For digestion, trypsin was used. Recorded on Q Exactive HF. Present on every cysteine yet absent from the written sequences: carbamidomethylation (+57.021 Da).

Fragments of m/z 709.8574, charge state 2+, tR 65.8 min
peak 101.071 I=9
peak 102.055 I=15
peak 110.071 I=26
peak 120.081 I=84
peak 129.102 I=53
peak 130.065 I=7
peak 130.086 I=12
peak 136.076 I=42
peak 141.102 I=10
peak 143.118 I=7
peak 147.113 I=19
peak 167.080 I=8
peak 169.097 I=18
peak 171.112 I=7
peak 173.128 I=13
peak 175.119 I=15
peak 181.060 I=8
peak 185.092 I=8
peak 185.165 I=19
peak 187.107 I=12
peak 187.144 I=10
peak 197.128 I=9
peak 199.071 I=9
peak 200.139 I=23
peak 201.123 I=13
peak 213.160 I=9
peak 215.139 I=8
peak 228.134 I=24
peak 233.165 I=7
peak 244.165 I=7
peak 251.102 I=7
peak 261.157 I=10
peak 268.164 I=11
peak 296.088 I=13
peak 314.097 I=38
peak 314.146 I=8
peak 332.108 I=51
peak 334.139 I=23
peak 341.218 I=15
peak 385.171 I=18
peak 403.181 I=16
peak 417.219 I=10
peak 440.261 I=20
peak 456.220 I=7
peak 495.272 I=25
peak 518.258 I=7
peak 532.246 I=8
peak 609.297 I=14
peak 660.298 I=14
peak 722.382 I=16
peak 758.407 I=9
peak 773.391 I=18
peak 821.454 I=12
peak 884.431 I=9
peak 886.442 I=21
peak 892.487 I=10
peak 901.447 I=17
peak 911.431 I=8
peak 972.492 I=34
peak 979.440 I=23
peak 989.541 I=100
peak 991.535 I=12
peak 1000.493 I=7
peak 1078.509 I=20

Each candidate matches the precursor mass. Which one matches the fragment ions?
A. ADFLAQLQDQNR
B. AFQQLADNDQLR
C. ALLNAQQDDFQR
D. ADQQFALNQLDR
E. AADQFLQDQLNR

The answer is ADFLAQLQDQNR, option A.

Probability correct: 0.99
Peaks accounted for: imm(F) 120.08, y8+ 972.49, b3+ 334.14, y6+ 773.39, y7+ 901.45, y1+ 175.12, y5+ 660.30, y3+ 417.22, imm(Q) 101.07, y7-NH3+ 884.43, y4+ 532.25, b5+ 518.26
Likely co-fragmented peptide: ESDVPAVLNSFNK, 2+, precursor 710.36. Ions: y1+ 147.11, y2+ 261.16, b3+ 332.11, y5+ 609.30, y6+ 722.38, y7+ 821.45, y8+ 892.49, y9+ 989.54